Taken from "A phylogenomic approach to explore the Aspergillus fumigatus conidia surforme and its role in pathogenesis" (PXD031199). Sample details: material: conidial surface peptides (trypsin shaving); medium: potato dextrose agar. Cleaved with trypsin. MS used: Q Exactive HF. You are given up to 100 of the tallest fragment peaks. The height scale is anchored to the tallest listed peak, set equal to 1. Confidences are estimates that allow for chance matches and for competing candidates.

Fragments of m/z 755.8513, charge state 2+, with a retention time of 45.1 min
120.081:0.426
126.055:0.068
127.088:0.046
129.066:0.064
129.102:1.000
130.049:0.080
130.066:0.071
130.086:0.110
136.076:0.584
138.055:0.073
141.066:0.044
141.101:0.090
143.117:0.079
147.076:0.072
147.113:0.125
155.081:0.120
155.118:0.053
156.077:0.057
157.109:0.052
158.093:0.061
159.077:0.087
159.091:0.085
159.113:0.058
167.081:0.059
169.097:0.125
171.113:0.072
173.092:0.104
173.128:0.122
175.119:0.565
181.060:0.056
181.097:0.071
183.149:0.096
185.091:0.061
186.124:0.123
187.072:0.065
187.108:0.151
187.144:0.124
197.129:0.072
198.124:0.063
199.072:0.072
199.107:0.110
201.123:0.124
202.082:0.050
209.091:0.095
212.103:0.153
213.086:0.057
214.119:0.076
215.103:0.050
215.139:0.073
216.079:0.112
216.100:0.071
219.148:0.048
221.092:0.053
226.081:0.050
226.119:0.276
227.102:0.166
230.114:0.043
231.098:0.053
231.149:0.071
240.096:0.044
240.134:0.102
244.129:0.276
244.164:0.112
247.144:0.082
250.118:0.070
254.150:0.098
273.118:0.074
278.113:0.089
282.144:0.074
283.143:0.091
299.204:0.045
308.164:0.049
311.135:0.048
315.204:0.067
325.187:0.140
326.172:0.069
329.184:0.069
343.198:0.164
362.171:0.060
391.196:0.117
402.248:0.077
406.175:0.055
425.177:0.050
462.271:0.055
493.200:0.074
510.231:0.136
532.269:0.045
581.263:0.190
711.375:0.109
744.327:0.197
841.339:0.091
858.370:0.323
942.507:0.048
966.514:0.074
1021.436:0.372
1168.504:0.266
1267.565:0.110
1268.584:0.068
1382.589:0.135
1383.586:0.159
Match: KS[Formyl]VFYNYAGYDR
ID confidence: 90%
Modifications: formylation on S2
Elemental formula: C70H95N17O21
Precursor mass error: -0.5 ppm
Precursor neutral mass: 1509.688 Da
Order not fixed by the main ion series: G9-D11
Identified fragments: 175.119 is y1 | 510.231 is y4 | 581.263 is y5 | 744.327 is y6 | 858.370 is y7 | 1021.436 is y8 | 1168.504 is y9 | 1267.565 is y10 | 1382.589 is y11 | 244.129 is b2 | 343.198 is b3 | 157.109 is y1-H2O | 158.093 is y1-NH3 | 273.118 is y2-NH3 | 493.200 is y4-NH3 | 841.339 is y7-NH3 | 226.119 is b2-H2O | 227.102 is b2-NH3 | 325.187 is b3-H2O | 326.172 is b3-NH3 | 315.204 is a3 | 129.066 is internal-AG | 187.108 is internal-S[Formyl]V-CO | 215.103 is internal-S[Formyl]V | 219.148 is internal-VF-CO | 221.092 is internal-GY | 247.144 is internal-VF | 250.118 is internal-YN-CO | 278.113 is internal-YN | 362.171 is internal-S[Formyl]VF | 120.081 is immonium F | 136.076 is immonium Y | 1383.586 is y11 iso1